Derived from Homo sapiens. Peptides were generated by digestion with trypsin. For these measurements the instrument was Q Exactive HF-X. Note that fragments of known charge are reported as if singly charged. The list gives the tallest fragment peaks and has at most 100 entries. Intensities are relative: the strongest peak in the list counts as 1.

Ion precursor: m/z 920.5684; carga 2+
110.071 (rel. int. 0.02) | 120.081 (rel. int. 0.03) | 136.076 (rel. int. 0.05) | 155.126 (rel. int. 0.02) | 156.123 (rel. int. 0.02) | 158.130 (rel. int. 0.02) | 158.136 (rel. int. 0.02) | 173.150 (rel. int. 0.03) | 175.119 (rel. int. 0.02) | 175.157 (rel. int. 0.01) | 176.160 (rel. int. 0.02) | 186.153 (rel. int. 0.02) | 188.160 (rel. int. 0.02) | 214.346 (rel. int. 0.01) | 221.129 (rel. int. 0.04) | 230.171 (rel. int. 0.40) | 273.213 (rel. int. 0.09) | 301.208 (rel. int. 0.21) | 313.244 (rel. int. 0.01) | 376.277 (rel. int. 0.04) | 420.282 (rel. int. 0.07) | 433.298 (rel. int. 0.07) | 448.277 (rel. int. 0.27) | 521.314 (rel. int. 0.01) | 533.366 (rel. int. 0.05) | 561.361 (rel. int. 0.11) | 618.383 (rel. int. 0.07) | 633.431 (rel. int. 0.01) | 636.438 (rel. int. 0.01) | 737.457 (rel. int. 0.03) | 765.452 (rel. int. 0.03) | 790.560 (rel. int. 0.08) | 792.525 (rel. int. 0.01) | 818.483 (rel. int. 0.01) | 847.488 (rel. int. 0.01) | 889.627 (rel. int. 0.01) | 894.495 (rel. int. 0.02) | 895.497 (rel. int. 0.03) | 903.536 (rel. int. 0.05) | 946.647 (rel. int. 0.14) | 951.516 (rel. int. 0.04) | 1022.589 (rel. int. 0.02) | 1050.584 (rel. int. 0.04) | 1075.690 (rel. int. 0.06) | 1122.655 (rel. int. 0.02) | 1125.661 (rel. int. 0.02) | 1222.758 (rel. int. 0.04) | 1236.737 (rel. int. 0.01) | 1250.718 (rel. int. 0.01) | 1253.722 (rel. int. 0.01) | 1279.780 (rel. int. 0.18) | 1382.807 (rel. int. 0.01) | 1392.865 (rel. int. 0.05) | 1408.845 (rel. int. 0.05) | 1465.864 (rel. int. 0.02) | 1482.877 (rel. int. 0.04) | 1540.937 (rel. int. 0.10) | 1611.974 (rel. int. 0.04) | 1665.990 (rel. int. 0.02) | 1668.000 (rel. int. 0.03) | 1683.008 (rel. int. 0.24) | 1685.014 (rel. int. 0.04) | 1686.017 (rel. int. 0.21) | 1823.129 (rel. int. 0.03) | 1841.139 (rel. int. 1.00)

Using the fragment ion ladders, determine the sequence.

The precursor appears at m/z 920.5684 with charge 2+; its neutral mass is 1839.122 Da.

Stepping through the y ions from the C-terminus, beginning from water plus a proton (19.018):
y1 376.277: +357.259 = K(+229.16)
y2 433.298: +57.021 = G
y3 790.560: +357.262 = K(+229.16)
y4 889.627: +99.067 = V
y5 946.647: +57.020 = G
y6 1075.690: +129.043 = E
y7 1222.758: +147.068 = F
y8 1279.780: +57.022 = G
y9 1392.865: +113.085 = L/I
From the final y ion to the whole peptide (MH+): 447.26 = a gap that could be A + F, after taking off the terminal +229.16

Starting from a proton (1.007), the b series reads from the N-terminus:
b1 301.208: +300.201 = A with the terminal +229.16
b2 448.277: +147.069 = F
b3 561.361: +113.084 = L/I
b4 618.383: +57.022 = G
b5 765.452: +147.069 = F
b6 894.495: +129.043 = E
b7 951.516: +57.021 = G
b8 1050.584: +99.068 = V
Last b ion to MH+ minus water: 771.53 = a gap, not read here

Sequence matched: (+229.16)-AFIGFEGVK(+229.16)GK(+229.16) (theoretical mass 1839.123 Da). Caveat: nothing in these steps tells L from I.

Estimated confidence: almost certain, 99%
Fragment matches: 120.08 (imm F); 230.17 (intact tag); 273.21 (a1); 301.21 (b1); 376.28 (y1); 420.28 (a2); 433.30 (y2); 448.28 (b2); 533.37 (a3); 561.36 (b3); 618.38 (b4); 737.46 (a5); 765.45 (b5); 790.56 (y3); 889.63 (y4); 894.50 (b6); 946.65 (y5); 951.52 (b7); 1022.59 (a8); 1050.58 (b8); 1075.69 (y6); 1222.76 (y7); 1279.78 (y8); 1392.87 (y9)